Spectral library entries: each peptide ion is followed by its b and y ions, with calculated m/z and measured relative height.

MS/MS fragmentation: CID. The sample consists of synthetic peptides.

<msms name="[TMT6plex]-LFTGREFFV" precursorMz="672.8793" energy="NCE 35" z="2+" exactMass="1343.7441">
<mass_to_charge>265.155 343.254 402.750 412.223 428.222 467.271 490.323 501.756 540.806 541.266 591.370 614.340 648.392 697.367 754.388 804.493 855.436 933.536 1002.504 1080.604 1227.672</mass_to_charge>
<intensity>8 56 20 5 2 24 18 19 34 14 18 98 7 1 13 3 23 2 100 6 2</intensity>
<ion>"y2" "b1" "b5(2+)" "y3" "y7(2+)" "b6(2+)" "b2" "y8(2+)" "b7(2+)" "y4" "b3" "b8(2+)" "b4" "y5" "y6" "b5" "y7" "b6" "y8" "b7" "b8"</ion>
</msms>

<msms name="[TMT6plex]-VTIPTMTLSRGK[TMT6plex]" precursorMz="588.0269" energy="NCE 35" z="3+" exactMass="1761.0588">
<mass_to_charge>329.239 376.276 395.261 430.286 433.297 511.305 543.370 561.829 610.355 665.392 666.897 693.902 717.421 741.471 872.511 890.562 973.559 1219.703</mass_to_charge>
<intensity>18 14 4 18 39 4 39 7 79 14 14 4 100 18 7 4 7 18</intensity>
<ion>"b1" "y1" "y5(2+)" "b2" "y2" "y7(2+)" "b3" "y8(2+)" "y9(2+)" "b10(2+)" "y10(2+)" "b11(2+)" "y11(2+)" "b5" "b6" "y6" "b7" "y9"</ion>
</msms>

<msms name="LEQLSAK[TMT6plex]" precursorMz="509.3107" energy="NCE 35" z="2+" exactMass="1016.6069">
<mass_to_charge>243.134 324.218 371.193 376.276 388.247 447.313 452.769 484.277 534.345 571.309 642.346 647.429 775.488</mass_to_charge>
<intensity>12 4 51 100 64 96 12 60 96 42 56 35 14</intensity>
<ion>"b2" "y4(2+)" "b3" "y1" "y5(2+)" "y2" "y6(2+)" "b4" "y3" "b5" "b6" "y4" "y5"</ion>
</msms>

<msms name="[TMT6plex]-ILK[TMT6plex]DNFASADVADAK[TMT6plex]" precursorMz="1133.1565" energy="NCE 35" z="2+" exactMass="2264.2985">
<mass_to_charge>343.254 376.276 447.313 459.758 562.340 633.377 669.349 709.924 732.445 767.438 813.596 816.972 847.472 905.491 910.004 918.509 928.623 945.522 962.033 1005.541 1042.666 1076.578 1189.734 1223.647 1260.772 1337.690 1347.804 1418.841 1452.717 1533.868 1632.936 1703.973 1809.975 1819.000 1890.037 1923.059</mass_to_charge>
<intensity>3 43 57 7 20 3 7 3 73 3 27 10 20 3 40 7 83 30 33 33 13 30 3 7 27 90 7 10 23 70 10 17 7 100 17 7</intensity>
<ion>"b1" "y1" "y2" "y7(2+)" "y3" "y4" "y11(2+)" "b9(2+)" "y5" "b10(2+)" "b3" "b11(2+)" "y6" "y13(2+)" "b13(2+)" "y7" "b4" "b14(2+)" "y14(2+)" "y8" "b5" "y9" "b6" "y10" "b7" "y11" "b8" "b9" "y12" "b10" "b11" "b12" "y13" "b13" "b14" "y14"</ion>
</msms>